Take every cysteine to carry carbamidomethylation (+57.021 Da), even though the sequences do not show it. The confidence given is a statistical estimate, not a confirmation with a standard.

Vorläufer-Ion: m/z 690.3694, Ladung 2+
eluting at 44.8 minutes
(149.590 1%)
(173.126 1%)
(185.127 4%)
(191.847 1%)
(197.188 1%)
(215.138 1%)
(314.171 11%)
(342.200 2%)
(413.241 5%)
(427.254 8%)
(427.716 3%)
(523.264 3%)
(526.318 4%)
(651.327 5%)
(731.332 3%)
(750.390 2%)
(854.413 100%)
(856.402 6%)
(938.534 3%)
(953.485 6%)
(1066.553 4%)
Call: LAELVPAGQYYR
Assignment confidence: 90%
Mods: none; Formula: C64H98N16O18; Calculated monoisotopic mass: 1378.7245 Da; Error: -0.2 ppm; Explained intensity: 84%; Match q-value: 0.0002; Protein: Translin (trsn, Q7JVK6); Residues: 76-87; Organism: Drosophila melanogaster; Observed mass: 1378.724 Da; Residues whose order the peaks leave open: L1-A2, P6-R12
Matched peaks:
854.413	y7
427.716	y7(2+)
953.485	y8
1066.553	y9
185.127	b2
314.171	b3
427.254	b4
526.318	b5
342.200	internal ELV
413.241	internal AELV

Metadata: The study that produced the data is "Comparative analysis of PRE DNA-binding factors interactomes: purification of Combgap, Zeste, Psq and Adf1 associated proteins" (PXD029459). The biological material was derived from Drosophila melanogaster. The sample: strain: S2 cells; material: nuclear extract; extract: immunoprecipitation eluate. Proteins were digested with trypsin. Measurements were performed with Orbitrap Fusion Lumos as the instrument.